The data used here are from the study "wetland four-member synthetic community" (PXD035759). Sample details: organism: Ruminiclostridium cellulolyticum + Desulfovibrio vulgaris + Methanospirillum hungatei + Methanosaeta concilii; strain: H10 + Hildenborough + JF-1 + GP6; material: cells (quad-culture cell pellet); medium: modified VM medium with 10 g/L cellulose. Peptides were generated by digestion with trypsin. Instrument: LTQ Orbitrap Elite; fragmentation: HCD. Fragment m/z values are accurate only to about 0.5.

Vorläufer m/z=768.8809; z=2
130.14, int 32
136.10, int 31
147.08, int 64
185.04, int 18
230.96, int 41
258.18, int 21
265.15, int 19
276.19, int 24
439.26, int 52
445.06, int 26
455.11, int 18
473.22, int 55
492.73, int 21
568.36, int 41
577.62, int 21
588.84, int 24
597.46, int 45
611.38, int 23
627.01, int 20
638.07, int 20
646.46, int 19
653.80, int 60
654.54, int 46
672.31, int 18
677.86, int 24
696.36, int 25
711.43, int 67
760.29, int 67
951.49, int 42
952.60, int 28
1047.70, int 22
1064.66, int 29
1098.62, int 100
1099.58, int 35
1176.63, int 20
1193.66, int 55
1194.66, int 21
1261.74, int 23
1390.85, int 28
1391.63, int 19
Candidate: DDIEINRLEYEK (confident, 99%)
Molecular formula: C66H105N17O25; Intensity explained: 73%; Cleavages seen: 9 of 11; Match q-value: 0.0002; Protein match: Outer membrane efflux protein (Ccel_3395, B8I1P8); Precursor neutral mass: 1535.747 Da
Peak assignments: 1098.62 is b9, 711.43 is y11(2+), 760.29 is parent-18(2+), 147.08 is y1, 653.80 is y10(2+), 473.22 is b4, 1193.66 is y9, 439.26 is y3, 597.46 is y9(2+), 951.49 is y7, 568.36 is y4, 230.96 is b2, 1099.58 is b9 M+1, 130.14 is y1-17, 136.10 is Imm-Y, 1064.66 is y8, 1390.85 is b11, 952.60 is y7 M+1, 276.19 is y2, 1261.74 is b10, 1194.66 is y9 M+1, 258.18 is y2-18, 1176.63 is y9-17, 455.11 is b4-18